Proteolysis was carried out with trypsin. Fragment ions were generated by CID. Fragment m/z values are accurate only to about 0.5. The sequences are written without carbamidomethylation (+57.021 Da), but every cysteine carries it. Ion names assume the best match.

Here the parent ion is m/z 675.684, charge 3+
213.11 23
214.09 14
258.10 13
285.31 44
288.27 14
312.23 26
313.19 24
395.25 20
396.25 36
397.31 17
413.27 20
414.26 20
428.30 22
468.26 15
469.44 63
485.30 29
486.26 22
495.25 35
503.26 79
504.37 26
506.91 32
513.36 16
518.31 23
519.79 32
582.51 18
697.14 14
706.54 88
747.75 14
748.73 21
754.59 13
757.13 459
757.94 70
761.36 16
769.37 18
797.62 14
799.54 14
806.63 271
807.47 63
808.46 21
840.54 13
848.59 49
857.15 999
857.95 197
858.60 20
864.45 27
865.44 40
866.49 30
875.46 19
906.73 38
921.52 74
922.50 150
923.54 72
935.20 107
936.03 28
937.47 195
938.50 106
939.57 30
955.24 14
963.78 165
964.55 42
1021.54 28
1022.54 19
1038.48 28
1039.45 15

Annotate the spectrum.
518.31 y4 | 706.54 y12++ | 757.13 y13++ +T | 806.63 y14++ +V | 857.15 y15++ +T | 906.73 y16++ +V | 935.20 y17++ +G | 963.78 y18++ +G | 396.25 b5-H2O | 495.25 b6-H2O

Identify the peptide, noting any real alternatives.
1. VGGVTVTNATLHNQDEITR, 0.99

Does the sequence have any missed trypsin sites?
The peptide contains none.

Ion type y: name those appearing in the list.
y4, y12, y13, y14, y15, y16, y17 and y18.